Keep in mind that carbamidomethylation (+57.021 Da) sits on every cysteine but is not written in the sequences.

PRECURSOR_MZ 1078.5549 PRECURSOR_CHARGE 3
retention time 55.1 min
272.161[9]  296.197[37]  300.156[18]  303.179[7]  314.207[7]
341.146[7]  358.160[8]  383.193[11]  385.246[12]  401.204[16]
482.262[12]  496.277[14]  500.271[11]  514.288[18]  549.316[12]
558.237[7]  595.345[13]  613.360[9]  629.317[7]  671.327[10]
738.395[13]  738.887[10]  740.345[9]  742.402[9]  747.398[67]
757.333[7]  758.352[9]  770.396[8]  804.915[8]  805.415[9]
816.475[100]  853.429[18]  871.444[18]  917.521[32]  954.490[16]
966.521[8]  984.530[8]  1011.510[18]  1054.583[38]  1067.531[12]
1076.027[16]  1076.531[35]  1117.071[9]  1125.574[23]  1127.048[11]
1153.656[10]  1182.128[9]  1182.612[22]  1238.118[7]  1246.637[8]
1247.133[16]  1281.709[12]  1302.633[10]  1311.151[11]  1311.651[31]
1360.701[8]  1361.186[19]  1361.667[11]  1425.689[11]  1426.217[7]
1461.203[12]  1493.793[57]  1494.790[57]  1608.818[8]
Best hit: ITVVEVEEIVENGTLDPDQVHTPGIFVQR
Reliability: fairly confident, 90%
Runners-up: -
Modifications: none; Chemical formula: C143H229N37O48; Monoisotopic mass: 3232.6616 Da; Mass error: -5.8 ppm; Intensity explained: 47%; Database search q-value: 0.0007; Precursor neutral mass: 3232.643 Da; Order not shown by the fragments: I1-V3, V4-L15, P17-D18, P23-I25, F26-V27, Q28-R29
Ion assignments:
272.161[9][int. GTL]  296.197[37][b3-18]  300.156[18][none]  303.179[7][y2]  314.207[7][b3]
341.146[7][int. PDQ]  358.160[8][int. EVE]  383.193[11][none]  385.246[12][none]  401.204[16][none]
482.262[12][none]  496.277[14][none]  500.271[11][none]  514.288[18][none]  549.316[12][y4]
558.237[7][none]  595.345[13][none]  613.360[9][none]  629.317[7][none]  671.327[10][none]
738.395[13][y13-18^2+]  738.887[10][y13-17^2+]  740.345[9][none]  742.402[9][none]  747.398[67][y13^2+]
757.333[7][none]  758.352[9][none]  770.396[8][none]  804.915[8][y14^2+]  805.415[9][y14^2+ 13C]
816.475[100][y7]  853.429[18][none]  871.444[18][none]  917.521[32][y8]  954.490[16][none]
966.521[8][none]  984.530[8][none]  1011.510[18][none]  1054.583[38][y9]  1067.531[12][none]
1076.027[16][none]  1076.531[35][none]  1117.071[9][none]  1125.574[23][none]  1127.048[11][none]
1153.656[10][y10]  1182.128[9][none]  1182.612[22][none]  1238.118[7][none]  1246.637[8][none]
1247.133[16][none]  1281.709[12][y11]  1302.633[10][none]  1311.151[11][none]  1311.651[31][none]
1360.701[8][none]  1361.186[19][none]  1361.667[11][none]  1425.689[11][none]  1426.217[7][none]
1461.203[12][none]  1493.793[57][y13]  1494.790[57][y13 13C]  1608.818[8][y14]

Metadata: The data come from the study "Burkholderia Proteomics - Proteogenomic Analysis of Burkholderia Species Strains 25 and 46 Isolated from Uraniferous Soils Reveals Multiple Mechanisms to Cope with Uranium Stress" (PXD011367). The sample was taken from Burkholderia sp. H5.7(2011). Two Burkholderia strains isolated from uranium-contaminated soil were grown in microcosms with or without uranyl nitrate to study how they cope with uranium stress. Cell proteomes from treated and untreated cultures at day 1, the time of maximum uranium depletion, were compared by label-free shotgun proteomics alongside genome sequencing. Recorded for this sample: strain: SRS-46; genome: SAMN08567954; material: cells; treatment: uranyl nitrate; dose: 1000 µM uranium; time: 1 day; medium: 4 M medium with 0.04% yeast extract. Proteins were digested with trypsin. The experiment used Q Exactive as its mass spectrometer.